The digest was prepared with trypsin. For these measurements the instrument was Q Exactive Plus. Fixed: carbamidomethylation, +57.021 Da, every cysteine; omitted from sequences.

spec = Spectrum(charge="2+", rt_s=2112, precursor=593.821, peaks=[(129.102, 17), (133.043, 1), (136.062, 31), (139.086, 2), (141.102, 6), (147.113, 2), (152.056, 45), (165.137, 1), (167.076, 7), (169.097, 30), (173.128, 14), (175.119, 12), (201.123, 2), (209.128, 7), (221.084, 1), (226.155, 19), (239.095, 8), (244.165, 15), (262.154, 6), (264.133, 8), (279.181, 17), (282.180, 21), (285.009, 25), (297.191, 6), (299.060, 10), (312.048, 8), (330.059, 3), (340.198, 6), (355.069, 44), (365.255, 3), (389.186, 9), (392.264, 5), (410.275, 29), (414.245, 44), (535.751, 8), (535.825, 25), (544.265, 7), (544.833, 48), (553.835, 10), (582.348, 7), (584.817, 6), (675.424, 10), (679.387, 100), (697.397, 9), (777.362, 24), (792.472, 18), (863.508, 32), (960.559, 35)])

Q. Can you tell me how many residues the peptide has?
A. 11 residues long.

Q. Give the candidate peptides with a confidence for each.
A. KPALPVS[Phospho]PAAR (confidence 0.99)

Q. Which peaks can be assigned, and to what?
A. 175.119 is y_1, 414.245 is y_4, 777.362 is y_7, 389.186 is y_7++, 226.155 is b_2, 297.191 is b_3, 410.275 is b_4, 679.387 is y_7-H3PO4, 340.198 is y_7-H3PO4++, 792.472 is y_8-H3PO4, 863.508 is y_9-H3PO4, 960.559 is y_10-H3PO4, 209.128 is b_2-NH3, 279.181 is b_3-H2O, 392.264 is b_4-H2O, 675.424 is b_7-H3PO4, 544.833 is parent-H3PO4++, 584.817 is parent-H2O++, 141.102 is internal-PA-CO, 169.097 is internal-PA, 282.180 is internal-PAL

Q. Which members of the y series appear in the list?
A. y1, y4 and y7.